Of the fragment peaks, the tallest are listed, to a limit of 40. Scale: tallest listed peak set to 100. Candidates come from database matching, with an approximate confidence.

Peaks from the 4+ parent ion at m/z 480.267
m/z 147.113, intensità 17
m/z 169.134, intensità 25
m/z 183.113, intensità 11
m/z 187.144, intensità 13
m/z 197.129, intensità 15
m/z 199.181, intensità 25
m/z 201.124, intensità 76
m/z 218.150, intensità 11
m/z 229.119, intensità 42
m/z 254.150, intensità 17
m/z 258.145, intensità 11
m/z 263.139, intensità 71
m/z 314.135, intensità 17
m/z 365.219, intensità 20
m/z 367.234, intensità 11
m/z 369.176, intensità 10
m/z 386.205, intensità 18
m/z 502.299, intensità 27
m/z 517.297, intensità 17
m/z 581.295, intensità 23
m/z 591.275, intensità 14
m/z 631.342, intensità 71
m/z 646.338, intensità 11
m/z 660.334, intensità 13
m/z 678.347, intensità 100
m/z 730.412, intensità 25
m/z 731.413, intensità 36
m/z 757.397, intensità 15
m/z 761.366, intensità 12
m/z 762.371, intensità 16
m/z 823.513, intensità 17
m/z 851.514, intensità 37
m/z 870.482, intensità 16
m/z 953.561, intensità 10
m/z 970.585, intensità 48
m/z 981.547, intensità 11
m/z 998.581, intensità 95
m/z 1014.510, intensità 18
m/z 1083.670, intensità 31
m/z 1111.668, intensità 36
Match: KLDARPGLFLEPTDFAK, probability 0.99
PTMs: none | Molecular formula: C89H140N22O25 | Matched intensity: 54% | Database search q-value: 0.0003 | Protein's organism: Sordaria macrospora
Interpreted peaks: {"147.113": "y1 +K", "218.150": "y2 +A", "365.219": "y3 +F", "183.113": "y3(2+)", "581.295": "y5 +TD", "678.347": "y6 +P", "851.514": "b8", "998.581": "b9 +F", "1111.668": "b10 +L", "201.124": "y2-17", "660.334": "y6-18", "981.547": "b9-17", "823.513": "a8", "970.585": "a9", "1083.670": "a10", "229.119": "int LD", "314.135": "int PTD"}

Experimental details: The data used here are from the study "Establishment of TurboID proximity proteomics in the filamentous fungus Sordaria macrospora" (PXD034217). organism=Sordaria macrospora. Sample conditions: material: mycelium; medium: Sordaria Westergaard's medium with 50 nM biotin and 40 mg/L arginine; time: 4 days growth; treatment: biotin boost 10 µM, 30 min; extract: biotin affinity purification (Strep-Tactin). Peptides were produced with trypsin as the protease. For these measurements the instrument was Q Exactive HF. Note that fragments of known charge are reported as if singly charged.